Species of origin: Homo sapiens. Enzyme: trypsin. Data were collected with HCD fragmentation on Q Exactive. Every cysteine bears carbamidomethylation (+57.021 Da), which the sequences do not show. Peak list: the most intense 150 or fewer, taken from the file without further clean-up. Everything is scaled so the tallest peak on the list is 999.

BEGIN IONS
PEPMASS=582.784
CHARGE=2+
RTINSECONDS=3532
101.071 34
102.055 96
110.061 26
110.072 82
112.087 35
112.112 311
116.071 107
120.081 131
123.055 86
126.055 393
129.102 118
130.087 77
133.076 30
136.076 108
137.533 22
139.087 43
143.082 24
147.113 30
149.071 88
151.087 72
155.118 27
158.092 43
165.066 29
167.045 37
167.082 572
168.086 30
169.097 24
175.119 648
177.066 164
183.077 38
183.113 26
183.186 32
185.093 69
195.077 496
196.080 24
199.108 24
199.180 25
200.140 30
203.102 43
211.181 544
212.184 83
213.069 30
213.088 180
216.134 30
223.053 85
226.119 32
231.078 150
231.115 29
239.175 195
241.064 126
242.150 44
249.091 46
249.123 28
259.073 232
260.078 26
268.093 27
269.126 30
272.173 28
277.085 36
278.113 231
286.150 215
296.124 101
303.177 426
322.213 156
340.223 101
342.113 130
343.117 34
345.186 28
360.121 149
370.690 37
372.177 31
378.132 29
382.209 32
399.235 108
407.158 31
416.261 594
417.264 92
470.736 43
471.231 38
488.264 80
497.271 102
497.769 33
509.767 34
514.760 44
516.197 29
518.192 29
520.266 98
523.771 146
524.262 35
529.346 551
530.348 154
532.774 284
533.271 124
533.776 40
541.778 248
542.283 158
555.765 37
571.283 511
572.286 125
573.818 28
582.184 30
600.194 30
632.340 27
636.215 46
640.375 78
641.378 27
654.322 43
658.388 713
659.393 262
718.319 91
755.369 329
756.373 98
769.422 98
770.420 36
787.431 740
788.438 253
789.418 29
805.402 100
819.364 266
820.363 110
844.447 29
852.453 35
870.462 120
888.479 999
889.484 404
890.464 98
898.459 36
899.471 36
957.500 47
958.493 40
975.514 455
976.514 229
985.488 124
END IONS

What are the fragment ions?
101.071 = Imm-Q, 102.055 = Imm-E, 112.087 = Imm-R-17, 158.092 = y1-17, 175.119 = y1, 213.088 = b2-64, 242.150 = int. IQ, 249.091 = a2, 259.073 = b2-18, 260.078 = b2-18 M+1, 277.085 = b2, 286.150 = y2-17, 303.177 = y2, 360.121 = b3-18, 372.177 = int. EEI, 378.132 = b3, 399.235 = y3-17, 416.261 = y3, 417.264 = y3 M+1, 488.264 = y8(2+), 529.346 = y4, 530.348 = y4 M+1, 636.215 = b5, 640.375 = y5-18, 641.378 = y5-18 M+1, 658.388 = y5, 659.393 = y5 M+1, 769.422 = y6-18, 770.420 = y6-18 M+1, 787.431 = y6, 788.438 = y6 M+1, 870.462 = y7-18, 888.479 = y7, 889.484 = y7 M+1, 957.500 = y8-18, 975.514 = y8, 976.514 = y8 M+1

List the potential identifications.
(+42.01)-M(+15.99)STEEIIQR
Estimated probability: 0.90

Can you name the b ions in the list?
b2, b3 and b5.

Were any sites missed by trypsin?
No missed sites.

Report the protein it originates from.
26S proteasome regulatory subunit 6A (PSMC3, P17980), residues 36 to 44.